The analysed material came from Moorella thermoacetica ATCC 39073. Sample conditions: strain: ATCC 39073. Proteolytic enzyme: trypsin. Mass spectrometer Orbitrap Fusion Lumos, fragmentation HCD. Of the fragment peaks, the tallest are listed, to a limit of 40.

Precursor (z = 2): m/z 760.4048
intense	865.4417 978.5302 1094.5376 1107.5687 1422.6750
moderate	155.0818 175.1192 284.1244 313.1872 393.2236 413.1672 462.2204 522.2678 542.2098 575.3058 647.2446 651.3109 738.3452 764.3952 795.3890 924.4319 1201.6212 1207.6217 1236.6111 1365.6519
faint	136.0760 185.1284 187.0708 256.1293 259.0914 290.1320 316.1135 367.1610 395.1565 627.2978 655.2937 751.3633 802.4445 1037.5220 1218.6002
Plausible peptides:
#1 LAQLGIEGYLGEEK 0.99
Modified residues: none
Elemental formula: C68H110N16O23
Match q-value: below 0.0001
Taxon: Moorella thermoacetica
Residues whose order the peaks leave open: L1-A2, G8-Y9, G11-K14
Ions assigned: 136.0760 imm Y, 185.1284 b2, 313.1872 b3, 316.1135 GEE internal, 462.2204 y4, 575.3058 y5, 795.3890 y7, 924.4319 y8, 1037.5220 y9, 1094.5376 y10, 1207.6217 y11